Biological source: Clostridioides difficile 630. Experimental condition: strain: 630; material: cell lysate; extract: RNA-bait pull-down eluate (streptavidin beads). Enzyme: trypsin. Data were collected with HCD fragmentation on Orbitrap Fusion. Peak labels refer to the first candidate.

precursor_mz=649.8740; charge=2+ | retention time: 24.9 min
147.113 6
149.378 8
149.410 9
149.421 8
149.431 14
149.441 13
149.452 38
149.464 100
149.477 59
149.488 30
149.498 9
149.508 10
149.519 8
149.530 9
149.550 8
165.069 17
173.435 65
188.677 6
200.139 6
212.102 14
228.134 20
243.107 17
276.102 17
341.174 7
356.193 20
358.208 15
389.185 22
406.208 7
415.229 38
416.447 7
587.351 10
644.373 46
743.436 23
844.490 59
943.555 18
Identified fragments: [(587.351, "y_5"), (644.373, "y_6"), (743.436, "y_7"), (844.490, "y_8"), (943.555, "y_9"), (228.134, "b_2"), (356.193, "b_3"), (200.139, "a_2")]
Possible peptides:
- INQVTVGPTITR, probability 99%
Modifications: none; Chemical formula: C56H99N17O18; Precursor mass error: -1.5 ppm; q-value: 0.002; From protein: DNA FtsK/SpoIIIE translocase (ftsK, Q18BI9); Stretches of unproven order: I1-N2, P8-R12